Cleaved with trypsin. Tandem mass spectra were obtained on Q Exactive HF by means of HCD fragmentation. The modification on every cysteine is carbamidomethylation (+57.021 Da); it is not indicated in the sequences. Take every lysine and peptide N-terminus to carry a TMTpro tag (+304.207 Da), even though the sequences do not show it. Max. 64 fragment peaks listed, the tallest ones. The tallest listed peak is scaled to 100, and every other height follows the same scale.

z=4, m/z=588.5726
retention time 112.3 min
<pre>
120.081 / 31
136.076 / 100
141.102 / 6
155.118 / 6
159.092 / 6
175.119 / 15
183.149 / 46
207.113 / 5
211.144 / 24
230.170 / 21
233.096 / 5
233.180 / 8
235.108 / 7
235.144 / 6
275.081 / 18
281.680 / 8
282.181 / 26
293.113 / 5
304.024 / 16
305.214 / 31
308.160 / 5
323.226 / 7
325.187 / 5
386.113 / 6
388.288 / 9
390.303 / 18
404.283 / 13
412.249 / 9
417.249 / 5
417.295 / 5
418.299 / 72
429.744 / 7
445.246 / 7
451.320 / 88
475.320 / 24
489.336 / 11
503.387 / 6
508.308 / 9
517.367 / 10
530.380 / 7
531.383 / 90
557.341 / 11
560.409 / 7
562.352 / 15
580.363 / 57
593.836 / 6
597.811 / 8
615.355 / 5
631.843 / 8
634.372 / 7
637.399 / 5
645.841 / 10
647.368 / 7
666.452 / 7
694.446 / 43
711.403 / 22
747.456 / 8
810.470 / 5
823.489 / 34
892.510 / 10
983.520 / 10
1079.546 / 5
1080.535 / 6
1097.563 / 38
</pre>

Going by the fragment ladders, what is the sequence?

The precursor ion at m/z 588.5726 carries charge 4+, so its neutral mass is 2350.261 Da.

y series, C-terminal end first, starting from the mass of water plus a proton (19.018):
y1 451.320: +432.302 = K(+304.21)
y2 580.363: +129.043 = E
y3 711.403: +131.040 = M
y4 810.470: +99.067 = V
Last y -> MH+ (whole peptide): 1540.80 = an unread stretch

b ions, from the N-terminus, starting at a proton (1.007):
b1 418.299: +417.292 = L/I with the terminal +304.21
b2 531.383: +113.084 = L/I
b3 694.446: +163.063 = Y
b4 823.489: +129.043 = E
b5 983.520: +160.031 = C(+57.02)
b6 1097.563: +114.043 = N

Joining the ladders at b 1097.563 and y 810.470: 444.24 = an unread stretch

These singly charged ions give only part of the sequence: LLYECN[444.24]VMEK. L = Leu or Ile.

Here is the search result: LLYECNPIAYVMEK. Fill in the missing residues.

PIAY weighs 444.237, for the gap of 444.24.
Total: 2350.256 Da calculated, 2350.261 Da from the precursor.

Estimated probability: 99%
Ion assignments:
136.076 imm. Y
531.383 b2
451.320 y1
418.299 b1
580.363 y2
183.149 internal-PI-CO
694.446 b3
1097.563 b6
823.489 b4
305.214 cleaved tag
282.181 internal-PIA
211.144 internal-PI
711.403 y3
275.081 internal-CN
390.303 a1
562.352 y2-H2O
983.520 b5
281.680 y2-H2O++
445.246 internal-PIAY
666.452 a3
235.108 internal-AY
1080.535 b6-NH3
503.387 a2
325.187 internal-NPI
207.113 internal-AY-CO
810.470 y4
293.113 internal-YE
1079.546 b6-H2O